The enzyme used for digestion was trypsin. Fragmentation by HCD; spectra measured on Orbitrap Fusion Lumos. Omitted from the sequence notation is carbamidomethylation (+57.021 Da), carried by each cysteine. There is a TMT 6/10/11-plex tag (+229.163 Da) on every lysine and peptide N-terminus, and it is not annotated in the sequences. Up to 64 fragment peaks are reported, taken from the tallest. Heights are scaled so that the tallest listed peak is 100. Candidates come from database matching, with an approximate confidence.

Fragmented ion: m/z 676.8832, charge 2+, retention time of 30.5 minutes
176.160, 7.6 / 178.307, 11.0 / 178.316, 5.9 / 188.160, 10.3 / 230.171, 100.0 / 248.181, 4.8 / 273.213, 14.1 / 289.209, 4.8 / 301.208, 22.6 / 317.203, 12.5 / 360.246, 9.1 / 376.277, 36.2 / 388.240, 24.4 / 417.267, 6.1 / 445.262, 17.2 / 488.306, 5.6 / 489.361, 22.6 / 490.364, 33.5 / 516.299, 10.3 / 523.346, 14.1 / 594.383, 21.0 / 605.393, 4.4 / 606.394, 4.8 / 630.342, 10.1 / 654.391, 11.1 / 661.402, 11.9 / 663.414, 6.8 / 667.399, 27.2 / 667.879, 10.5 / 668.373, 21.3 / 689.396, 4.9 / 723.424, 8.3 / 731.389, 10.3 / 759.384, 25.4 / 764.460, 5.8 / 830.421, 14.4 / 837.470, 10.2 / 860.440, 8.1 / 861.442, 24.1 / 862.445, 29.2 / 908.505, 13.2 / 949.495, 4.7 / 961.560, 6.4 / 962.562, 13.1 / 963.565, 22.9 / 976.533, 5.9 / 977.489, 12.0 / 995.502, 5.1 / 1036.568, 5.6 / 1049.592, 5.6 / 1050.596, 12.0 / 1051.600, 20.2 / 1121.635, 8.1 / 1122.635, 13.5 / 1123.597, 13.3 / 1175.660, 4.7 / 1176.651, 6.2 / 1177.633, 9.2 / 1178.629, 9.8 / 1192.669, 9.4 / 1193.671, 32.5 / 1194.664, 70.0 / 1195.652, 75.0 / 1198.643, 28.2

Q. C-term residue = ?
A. Lysine, symbol K.

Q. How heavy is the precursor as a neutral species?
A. From (m/z − 1.00728) × 2 we get 1351.752 Da.

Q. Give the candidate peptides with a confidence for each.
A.
* SQANEAFK: 99%

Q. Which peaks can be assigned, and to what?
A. 230.17 cleaved tag, 289.21 a1, 317.20 b1, 376.28 y1, 417.27 a2, 445.26 b2, 488.31 a3, 516.30 b3, 523.35 y2, 594.38 y3, 630.34 b4, 667.88 precursor-H2O++, 668.37 precursor-NH3++, 723.42 y4, 731.39 a5, 759.38 b5, 830.42 b6, 837.47 y5, 908.51 y6, 949.50 a7, 977.49 b7, 1036.57 y7